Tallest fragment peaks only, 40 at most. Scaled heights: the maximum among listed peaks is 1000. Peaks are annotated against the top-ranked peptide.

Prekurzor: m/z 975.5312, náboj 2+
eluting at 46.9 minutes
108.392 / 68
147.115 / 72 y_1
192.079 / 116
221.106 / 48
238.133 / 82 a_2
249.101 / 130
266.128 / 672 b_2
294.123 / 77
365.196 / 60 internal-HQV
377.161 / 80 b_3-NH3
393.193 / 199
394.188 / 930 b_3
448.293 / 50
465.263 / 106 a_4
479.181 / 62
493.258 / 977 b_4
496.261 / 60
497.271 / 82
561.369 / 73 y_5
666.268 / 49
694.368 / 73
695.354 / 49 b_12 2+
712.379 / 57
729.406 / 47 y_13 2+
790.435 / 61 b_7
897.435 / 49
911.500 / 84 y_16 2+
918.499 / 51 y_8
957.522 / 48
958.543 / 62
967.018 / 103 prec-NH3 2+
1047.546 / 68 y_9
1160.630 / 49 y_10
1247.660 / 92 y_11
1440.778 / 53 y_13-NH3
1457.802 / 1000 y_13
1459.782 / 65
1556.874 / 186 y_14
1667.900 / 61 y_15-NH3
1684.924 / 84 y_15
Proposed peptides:
* [+57.0215]-AHQVPLSLEQNDLSTLK | likely
* AH[+57.0215]QVPLSLEQNDLSTLK | unlikely
Protein match: Phosphoketolase family protein (C122C_1576, A0A9Q3SWF7)
Organism: Leuconostoc gasicomitatum

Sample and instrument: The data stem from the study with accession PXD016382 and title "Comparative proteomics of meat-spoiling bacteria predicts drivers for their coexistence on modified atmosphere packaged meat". Sample conditions: material: bacterial cells; medium: meat simulation medium; time: exponential growth phase. Digest: trypsin. How were the spectra acquired? On Q Exactive HF-X, using HCD.